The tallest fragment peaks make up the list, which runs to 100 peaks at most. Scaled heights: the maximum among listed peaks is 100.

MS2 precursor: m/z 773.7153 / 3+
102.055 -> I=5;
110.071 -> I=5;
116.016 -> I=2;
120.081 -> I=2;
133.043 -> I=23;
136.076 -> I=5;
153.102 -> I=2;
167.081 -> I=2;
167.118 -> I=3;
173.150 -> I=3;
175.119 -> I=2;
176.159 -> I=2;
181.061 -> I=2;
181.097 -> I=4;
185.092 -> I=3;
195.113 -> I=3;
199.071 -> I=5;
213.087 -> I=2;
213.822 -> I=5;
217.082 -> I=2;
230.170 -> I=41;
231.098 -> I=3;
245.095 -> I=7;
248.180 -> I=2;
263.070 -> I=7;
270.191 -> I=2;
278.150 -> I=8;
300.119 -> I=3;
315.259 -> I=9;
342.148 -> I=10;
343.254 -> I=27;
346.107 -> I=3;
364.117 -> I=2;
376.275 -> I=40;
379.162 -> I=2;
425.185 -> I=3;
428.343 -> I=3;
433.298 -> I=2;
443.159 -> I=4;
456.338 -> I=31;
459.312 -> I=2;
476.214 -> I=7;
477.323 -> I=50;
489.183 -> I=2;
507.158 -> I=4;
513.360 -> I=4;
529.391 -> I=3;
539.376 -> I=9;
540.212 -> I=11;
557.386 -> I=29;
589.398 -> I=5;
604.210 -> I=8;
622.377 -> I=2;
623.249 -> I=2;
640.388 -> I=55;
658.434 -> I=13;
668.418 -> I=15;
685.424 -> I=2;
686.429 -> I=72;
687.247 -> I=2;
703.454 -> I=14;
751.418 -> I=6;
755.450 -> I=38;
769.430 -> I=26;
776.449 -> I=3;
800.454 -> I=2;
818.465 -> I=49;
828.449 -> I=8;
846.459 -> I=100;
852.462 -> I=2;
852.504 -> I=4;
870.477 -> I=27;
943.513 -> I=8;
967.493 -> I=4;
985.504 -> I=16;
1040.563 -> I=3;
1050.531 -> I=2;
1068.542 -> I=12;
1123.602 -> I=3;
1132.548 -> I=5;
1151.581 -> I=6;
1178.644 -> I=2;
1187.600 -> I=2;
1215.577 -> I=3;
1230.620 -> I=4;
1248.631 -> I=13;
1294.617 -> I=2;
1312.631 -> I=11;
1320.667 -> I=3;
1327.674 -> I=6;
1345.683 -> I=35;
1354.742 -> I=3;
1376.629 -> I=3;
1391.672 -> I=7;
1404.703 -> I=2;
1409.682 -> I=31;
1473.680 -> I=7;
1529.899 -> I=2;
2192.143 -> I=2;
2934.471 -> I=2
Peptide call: (tmt)-LLTEC(cam)PPM(ox)M(ox)DTEYTK(tmt)
Confidence: 99%
Close rivals: none
Chemical formula: C94[13C]8H165N19[15N]2O33S3
Calculated monoisotopic mass: 2318.1250 Da
Explained intensity: 77%
Cleavages seen: 14 of 14
Precursor neutral mass: 2318.124 Da
Order taken from the database: none
Fragment annotation: 376.275 -> y1, 477.323 -> y2, 640.388 -> y3, 769.430 -> y4, 870.477 -> y5, 985.504 -> y6, 1132.548 -> y7, 1376.629 -> y9, 1473.680 -> y10, 343.254 -> b1, 456.338 -> b2, 557.386 -> b3, 686.429 -> b4, 846.459 -> b5, 943.513 -> b6, 1040.563 -> b7, 1187.600 -> b8, 459.312 -> y2-H2O, 622.377 -> y3-H2O, 751.418 -> y4-H2O, 852.462 -> y5-H2O, 967.493 -> y6-H2O, 1068.542 -> y7-CH4SO, 1215.577 -> y8-CH4SO, 1312.631 -> y9-CH4SO, 1409.682 -> y10-CH4SO, 539.376 -> b3-H2O, 668.418 -> b4-H2O, 828.449 -> b5-H2O, 1123.602 -> b8-CH4SO, 315.259 -> a1, 428.343 -> a2, 529.391 -> a3, 658.434 -> a4, 818.465 -> a5, 167.118 -> int PP-CO, 195.113 -> int PP, 199.071 -> int DT-H2O, 213.087 -> int TE-H2O, 217.082 -> int DT, 231.098 -> int TE, 245.095 -> int PM(ox), 263.070 -> int M(ox)D, 342.148 -> int PPM(ox), 346.107 -> int M(ox)DT-H2O, 364.117 -> int M(ox)DT, 489.183 -> int PPM(ox)M(ox), 507.158 -> int PM(ox)M(ox)D, 604.210 -> int PPM(ox)M(ox)D, 102.055 -> immonium E, 133.043 -> immonium C(cam), 136.076 -> immonium Y, 230.170 -> cleaved tag

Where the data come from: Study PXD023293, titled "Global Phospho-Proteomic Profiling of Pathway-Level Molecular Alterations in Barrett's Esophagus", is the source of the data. Sample organism: Homo sapiens. The sample: material: esophageal biopsy; multiplexed: Barrett's esophagus, paired adjacent normal and non-Barrett's control biopsies. The proteins had been digested by trypsin. Which instrument? Q Exactive HF-X. Charge deconvolution was applied to those fragments whose charge was readable.